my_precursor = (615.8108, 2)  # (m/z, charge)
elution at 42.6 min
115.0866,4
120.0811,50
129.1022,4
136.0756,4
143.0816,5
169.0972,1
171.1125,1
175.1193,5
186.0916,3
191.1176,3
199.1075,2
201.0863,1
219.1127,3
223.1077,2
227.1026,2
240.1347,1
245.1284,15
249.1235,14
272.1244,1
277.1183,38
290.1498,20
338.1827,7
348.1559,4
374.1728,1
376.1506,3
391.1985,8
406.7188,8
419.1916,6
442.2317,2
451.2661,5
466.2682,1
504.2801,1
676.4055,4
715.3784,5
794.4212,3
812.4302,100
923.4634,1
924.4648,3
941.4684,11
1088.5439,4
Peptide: AAFEPTYIYR
Conf.: confident, 99%
Mods: none
Calculated monoisotopic mass: 1229.6081 Da
Error: -0.8 ppm
Protein match: Ubiquitin carboxyl-terminal hydrolase 10 (USP10, Q14694)
Protein positions: 497-506
Organism: Homo sapiens
Precursor neutral mass: 1229.607 Da
Stretches of unproven order: T6-Y7
Ions assigned: 115.0866 is a2; 120.0811 is F immonium; 136.0756 is Y immonium; 143.0816 is b2; 171.1125 is int(PT-CO); 175.1193 is y1; 191.1176 is int(AF-CO); 199.1075 is int(PT); 219.1127 is int(AF); 227.1026 is int(EP); 249.1235 is int(FE-CO); 277.1183 is int(FE); 290.1498 is b3; 338.1827 is y2; 348.1559 is int(AFE); 374.1728 is int(FEP); 391.1985 is a4; 406.7188 is y6 2+; 419.1916 is b4; 451.2661 is y3; 715.3784 is y5; 794.4212 is y6-H2O; 812.4302 is y6; 923.4634 is y7-H2O; 941.4684 is y7; 1088.5439 is y8

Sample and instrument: Source species: Homo sapiens. Which fragmentation method? HCD.